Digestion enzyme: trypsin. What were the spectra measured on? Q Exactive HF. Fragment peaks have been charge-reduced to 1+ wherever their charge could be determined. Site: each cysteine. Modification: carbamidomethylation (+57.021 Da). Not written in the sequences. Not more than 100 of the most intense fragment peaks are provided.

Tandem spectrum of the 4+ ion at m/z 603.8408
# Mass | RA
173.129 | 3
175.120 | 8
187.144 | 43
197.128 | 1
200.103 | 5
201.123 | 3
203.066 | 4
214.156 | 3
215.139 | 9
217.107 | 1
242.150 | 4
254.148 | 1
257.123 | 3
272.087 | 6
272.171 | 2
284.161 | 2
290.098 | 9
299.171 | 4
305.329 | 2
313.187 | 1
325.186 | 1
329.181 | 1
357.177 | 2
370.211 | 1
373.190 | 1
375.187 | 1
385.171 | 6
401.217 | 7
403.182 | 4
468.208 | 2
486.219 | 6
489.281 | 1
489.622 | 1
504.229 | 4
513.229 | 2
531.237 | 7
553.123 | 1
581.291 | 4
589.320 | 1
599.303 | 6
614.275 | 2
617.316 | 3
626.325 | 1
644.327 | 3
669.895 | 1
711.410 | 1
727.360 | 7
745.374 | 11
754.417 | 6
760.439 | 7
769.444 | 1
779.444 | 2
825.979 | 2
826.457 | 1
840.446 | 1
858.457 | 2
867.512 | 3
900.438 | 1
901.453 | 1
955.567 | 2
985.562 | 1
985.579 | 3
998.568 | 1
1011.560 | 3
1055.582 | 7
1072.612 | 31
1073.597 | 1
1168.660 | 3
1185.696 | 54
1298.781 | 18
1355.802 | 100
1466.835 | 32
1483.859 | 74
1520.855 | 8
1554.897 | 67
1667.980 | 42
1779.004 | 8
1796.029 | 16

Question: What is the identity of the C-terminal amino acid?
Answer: R, arginine.

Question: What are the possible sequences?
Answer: TISDSLQIAQGILSTLTIRPER [99%]

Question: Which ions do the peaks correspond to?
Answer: 173.129 [int(IS-CO)]; 175.120 [y1]; 187.144 [a2]; 197.128 [b2-H2O]; 200.103 [int(AQ)]; 201.123 [int(IS)]; 203.066 [int(SD)]; 214.156 [int(LQ-CO)]; 215.139 [b2]; 242.150 [int(LQ)]; 257.123 [int(AQG)]; 272.087 [int(SDS-H2O)]; 284.161 [b3-H2O]; 290.098 [int(SDS)]; 299.171 [int(QGI)]; 313.187 [int(QIA)]; 329.181 [int(SLQ)]; 370.211 [int(IAQG)]; 401.217 [y3]; 403.182 [int(ISDS)]; 486.219 [b5-H2O]; 504.229 [b5]; 589.320 [a6]; 599.303 [b6-H2O]; 617.316 [b6]; 669.895 [y12-NH3^2]; 727.360 [b7-H2O]; 745.374 [b7]; 754.417 [y6-NH3]; 769.444 [y14-NH3^2]; 825.979 [y15-NH3^2]; 840.446 [b8-H2O]; 858.457 [b8]; 867.512 [y7-NH3]; 985.579 [y8]; 1055.582 [y9-NH3]; 1072.612 [y9]; 1168.660 [y10-NH3]; 1185.696 [y10]; 1298.781 [y11]; 1355.802 [y12]; 1466.835 [y13-NH3]; 1483.859 [y13]; 1554.897 [y14]; 1667.980 [y15]; 1779.004 [y16-NH3]; 1796.029 [y16]